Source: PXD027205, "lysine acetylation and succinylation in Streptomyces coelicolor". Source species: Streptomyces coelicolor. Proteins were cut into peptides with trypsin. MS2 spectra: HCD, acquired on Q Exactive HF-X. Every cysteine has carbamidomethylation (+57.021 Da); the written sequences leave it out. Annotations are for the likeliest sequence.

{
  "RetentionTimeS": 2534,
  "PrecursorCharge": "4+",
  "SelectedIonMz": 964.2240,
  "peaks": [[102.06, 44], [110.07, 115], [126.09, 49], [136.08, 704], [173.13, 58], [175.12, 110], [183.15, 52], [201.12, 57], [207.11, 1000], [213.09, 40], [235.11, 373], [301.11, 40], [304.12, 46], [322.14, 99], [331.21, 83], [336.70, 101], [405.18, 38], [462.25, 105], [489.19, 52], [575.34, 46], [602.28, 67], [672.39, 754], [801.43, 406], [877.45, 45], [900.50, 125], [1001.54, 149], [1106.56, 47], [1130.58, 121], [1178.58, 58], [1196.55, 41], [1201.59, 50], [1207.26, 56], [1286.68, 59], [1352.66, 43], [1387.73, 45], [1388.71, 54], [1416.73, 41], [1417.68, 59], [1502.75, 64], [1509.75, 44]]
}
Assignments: 175.12 -> y1 +R, 331.21 -> y3 +GV, 462.25 -> y4 +M, 575.34 -> y5 +I, 672.39 -> y6 +P, 336.70 -> y6++, 801.43 -> y7 +E, 900.50 -> y8 +V, 1001.54 -> y9 +T, 1130.58 -> y10 +E, 1286.68 -> y12 +GV, 1387.73 -> y13 +T, 1502.75 -> y14 +D, 1509.75 -> y27++, 1207.26 -> y33+++, 235.11 -> b2 +AY, 322.14 -> b3 +S, 405.18 -> b4-H2O, 207.11 -> a2, 173.13 -> int TV-CO, 201.12 -> int TV, 301.11 -> int DAN, 102.06 -> Imm-E, 110.07 -> Imm-H, 126.09 -> Imm-K(ac)-NH3, 136.08 -> Imm-Y
Match: AYSTDANIWGATHEAK(ac)TLEHLDTGVETVEPIMGVR
Certainty: 99%
Mods: acetylation on K16
Chemical formula: C168H261N45O57S
Share of listed intensity explained: 87%
Bond coverage: 15 of 34
Species: Streptomyces coelicolor
Neutral mass: 3852.867 Da
Stretches of unproven order: A1-Y2, T4-I8, W9-L21, G24-V25, G33-V34